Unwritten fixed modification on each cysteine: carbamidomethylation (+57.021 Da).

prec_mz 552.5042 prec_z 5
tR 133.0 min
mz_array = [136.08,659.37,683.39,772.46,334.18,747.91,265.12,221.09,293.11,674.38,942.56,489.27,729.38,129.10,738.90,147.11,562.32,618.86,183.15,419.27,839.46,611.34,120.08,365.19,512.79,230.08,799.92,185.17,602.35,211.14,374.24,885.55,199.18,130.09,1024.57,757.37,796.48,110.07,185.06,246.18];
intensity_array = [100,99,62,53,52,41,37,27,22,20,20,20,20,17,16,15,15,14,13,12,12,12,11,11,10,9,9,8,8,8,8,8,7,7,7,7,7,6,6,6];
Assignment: DNPISVKPPVLPSGHHLQIPADAEVK (60%)
Precursor neutral mass: 2757.485 Da
Matched peaks:
110.07	immonium H
129.10	y1-H2O
130.09	y1-NH3
147.11	y1
230.08	b2
246.18	y2
365.19	y7^2
729.38	y7
799.92	y15^2

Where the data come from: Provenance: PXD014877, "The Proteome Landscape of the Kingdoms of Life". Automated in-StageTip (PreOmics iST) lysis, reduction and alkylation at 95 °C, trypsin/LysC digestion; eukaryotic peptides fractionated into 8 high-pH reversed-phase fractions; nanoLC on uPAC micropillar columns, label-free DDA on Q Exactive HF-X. Sample details: organism: Gallus gallus; fraction: high-pH fraction 7. The sample was digested using trypsin. Which fragmentation method? HCD.